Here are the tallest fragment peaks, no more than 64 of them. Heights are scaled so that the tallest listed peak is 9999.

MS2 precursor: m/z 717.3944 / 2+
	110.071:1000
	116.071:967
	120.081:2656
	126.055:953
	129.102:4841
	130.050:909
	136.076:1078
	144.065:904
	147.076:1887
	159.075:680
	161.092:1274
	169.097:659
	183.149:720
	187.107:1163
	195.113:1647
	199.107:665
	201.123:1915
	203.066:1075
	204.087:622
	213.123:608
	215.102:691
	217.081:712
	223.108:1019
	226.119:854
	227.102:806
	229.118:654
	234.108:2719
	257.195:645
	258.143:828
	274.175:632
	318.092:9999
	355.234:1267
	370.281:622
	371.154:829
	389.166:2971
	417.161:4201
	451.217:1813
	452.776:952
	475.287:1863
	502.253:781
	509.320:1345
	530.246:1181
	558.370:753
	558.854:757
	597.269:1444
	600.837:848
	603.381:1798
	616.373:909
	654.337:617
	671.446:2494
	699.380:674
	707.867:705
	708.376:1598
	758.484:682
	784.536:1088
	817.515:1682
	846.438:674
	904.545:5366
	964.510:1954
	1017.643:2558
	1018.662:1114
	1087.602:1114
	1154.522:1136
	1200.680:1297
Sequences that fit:
1. SDDVLSTIKKISQ (prob. 0.99)
Modifications: none | Chemical formula: C61H108N16O23 | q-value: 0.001
Labelled peaks: 318.092: b3; 904.545: y8; 417.161: b4; 389.166: a4; 234.108: y2; 201.123: internal LS; 147.076: y1; 475.287: y4; 603.381: y5; 817.515: y7; 509.320: y9(2+); 1200.680: b11; 530.246: b5; 187.107: internal DV-CO; 1087.602: b10; 203.066: b2; 452.776: y8(2+); 130.050: y1-NH3; 616.373: y11(2+); 502.253: a5; 558.854: y10(2+); 217.081: y2-NH3; 215.102: internal DV; 257.195: internal KK; 370.281: internal IKK

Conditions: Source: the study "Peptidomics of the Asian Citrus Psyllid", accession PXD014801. The sample originates from Diaphorina citri. No enzymatic digestion preceded the measurement of these peptides. What were the spectra measured on? Orbitrap Fusion Lumos.